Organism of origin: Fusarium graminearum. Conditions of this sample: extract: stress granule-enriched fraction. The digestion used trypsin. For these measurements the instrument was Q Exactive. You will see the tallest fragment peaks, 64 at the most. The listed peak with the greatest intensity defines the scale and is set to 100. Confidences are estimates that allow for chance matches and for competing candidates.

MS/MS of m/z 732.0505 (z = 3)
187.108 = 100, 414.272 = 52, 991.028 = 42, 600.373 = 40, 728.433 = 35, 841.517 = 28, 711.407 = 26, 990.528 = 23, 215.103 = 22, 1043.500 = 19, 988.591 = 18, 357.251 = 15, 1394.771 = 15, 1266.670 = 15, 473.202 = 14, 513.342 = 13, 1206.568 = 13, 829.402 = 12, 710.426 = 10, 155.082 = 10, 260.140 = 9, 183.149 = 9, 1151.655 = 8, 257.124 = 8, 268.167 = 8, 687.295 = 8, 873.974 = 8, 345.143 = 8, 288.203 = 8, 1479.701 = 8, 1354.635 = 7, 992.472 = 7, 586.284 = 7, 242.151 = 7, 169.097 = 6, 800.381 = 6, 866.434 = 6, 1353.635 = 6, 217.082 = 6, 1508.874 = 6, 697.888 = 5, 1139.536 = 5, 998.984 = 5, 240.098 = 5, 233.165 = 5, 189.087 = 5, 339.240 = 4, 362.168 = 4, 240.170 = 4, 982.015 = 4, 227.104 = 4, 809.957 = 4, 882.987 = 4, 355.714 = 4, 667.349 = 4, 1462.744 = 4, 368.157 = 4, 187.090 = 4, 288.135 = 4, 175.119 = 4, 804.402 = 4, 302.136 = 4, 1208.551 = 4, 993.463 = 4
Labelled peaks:
m/z 357.251: y3
m/z 414.272: y4
m/z 513.342: y5
m/z 600.373: y6
m/z 728.433: y7
m/z 841.517: y8
m/z 988.591: y9
m/z 1151.655: y10
m/z 1266.670: y11
m/z 1394.771: y12
m/z 697.888: y12^2+
m/z 990.528: y17^2+
m/z 215.103: b2
m/z 302.136: b3
m/z 687.295: b6
m/z 800.381: b7
m/z 1043.500: b9
m/z 1206.568: b10
m/z 1353.635: b11
m/z 339.240: y3-H2O
m/z 710.426: y7-H2O
m/z 711.407: y7-NH3
m/z 355.714: y7-H2O^2+
m/z 873.974: y15-NH3^2+
m/z 982.015: y17-NH3^2+
m/z 187.108: a2
m/z 155.082: int(GP)
m/z 189.087: int(SE-CO)
m/z 217.082: int(SE)
m/z 242.151: int(QI)
m/z 257.124: int(QQ)
m/z 268.167: int(GPI)
m/z 345.143: int(SEQ)
m/z 473.202: int(SEQQ)
m/z 991.028: y17^2+ iso1
m/z 1354.635: b11 iso1
Call: DVSEQQIKDYFIQSVGPIK
How sure: confident
Mods: none
Formula: C99H156N24O32
Monoisotopic mass: 2193.1317 Da
Error: -0.9 ppm
Intensity explained: 80%
Backbone bonds with an ion: 13 of 18
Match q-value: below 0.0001
Source protein: RRM domain-containing protein (FUG_LOCUS296755, A0A4U9FAF3)
Position in protein: 78-96
Precursor neutral mass: 2193.130 Da